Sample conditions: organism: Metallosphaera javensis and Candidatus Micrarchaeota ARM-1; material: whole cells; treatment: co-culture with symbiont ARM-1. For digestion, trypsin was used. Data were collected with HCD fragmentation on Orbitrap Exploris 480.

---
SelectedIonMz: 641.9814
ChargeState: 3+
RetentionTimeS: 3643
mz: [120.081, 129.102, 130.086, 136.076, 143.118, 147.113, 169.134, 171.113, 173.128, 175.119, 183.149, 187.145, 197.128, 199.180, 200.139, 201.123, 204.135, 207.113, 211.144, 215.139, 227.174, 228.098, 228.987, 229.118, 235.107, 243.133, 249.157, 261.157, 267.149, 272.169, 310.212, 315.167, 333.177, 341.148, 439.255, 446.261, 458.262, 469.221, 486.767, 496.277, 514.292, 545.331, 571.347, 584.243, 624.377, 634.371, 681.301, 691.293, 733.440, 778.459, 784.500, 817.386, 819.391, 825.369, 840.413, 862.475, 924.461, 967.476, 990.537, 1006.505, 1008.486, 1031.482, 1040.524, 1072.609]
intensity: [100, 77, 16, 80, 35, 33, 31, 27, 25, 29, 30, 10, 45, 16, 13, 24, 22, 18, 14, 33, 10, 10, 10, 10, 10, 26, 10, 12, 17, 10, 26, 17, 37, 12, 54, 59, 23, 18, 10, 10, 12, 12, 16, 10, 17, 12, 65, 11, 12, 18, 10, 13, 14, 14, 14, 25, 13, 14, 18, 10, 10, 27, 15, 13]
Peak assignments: 175.119 = y1 +R; 469.221 = y3 +YM; 681.301 = y5 +PD; 1008.486 = y8 +DLV; 817.386 = b7; 1031.482 = b9 +VD; 129.102 = a2; 310.212 = LVP internal; 136.076 = immonium Y
Leading candidate: GVM[+15.9949]REDIVDLVPDYMR
Estimated confidence: 90%
Calculated mass: 1922.9230 Da
Bonds covered: 6 of 15
Observed mass: 1922.922 Da